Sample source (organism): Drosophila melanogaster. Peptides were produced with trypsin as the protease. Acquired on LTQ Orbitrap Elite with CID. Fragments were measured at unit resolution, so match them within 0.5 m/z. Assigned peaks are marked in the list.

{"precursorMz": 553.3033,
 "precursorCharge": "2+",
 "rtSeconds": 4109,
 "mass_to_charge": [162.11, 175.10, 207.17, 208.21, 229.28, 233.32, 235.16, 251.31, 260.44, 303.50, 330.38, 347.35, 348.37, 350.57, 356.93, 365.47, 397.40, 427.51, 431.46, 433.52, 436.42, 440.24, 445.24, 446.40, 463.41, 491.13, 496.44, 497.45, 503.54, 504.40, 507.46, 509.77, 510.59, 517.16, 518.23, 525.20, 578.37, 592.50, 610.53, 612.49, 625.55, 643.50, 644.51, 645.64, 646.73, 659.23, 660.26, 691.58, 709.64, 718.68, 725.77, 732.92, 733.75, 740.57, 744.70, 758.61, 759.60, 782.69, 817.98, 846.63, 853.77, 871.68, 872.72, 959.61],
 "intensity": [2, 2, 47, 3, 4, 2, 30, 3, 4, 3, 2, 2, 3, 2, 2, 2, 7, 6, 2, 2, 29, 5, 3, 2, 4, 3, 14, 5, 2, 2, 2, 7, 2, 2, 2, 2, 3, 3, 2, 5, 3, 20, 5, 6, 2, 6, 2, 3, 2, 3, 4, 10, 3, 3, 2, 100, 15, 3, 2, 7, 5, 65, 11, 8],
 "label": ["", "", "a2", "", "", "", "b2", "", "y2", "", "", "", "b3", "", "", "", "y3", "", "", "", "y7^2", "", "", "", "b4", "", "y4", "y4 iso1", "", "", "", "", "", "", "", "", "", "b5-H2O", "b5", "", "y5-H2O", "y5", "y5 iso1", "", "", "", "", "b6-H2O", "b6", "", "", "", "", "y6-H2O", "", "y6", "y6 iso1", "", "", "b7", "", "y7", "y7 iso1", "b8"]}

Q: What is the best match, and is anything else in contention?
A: SFIDFVHLK (0.99)

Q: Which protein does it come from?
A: Period circadian protein (per, P07663), residues 273 to 281.

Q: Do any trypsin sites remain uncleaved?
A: There are none.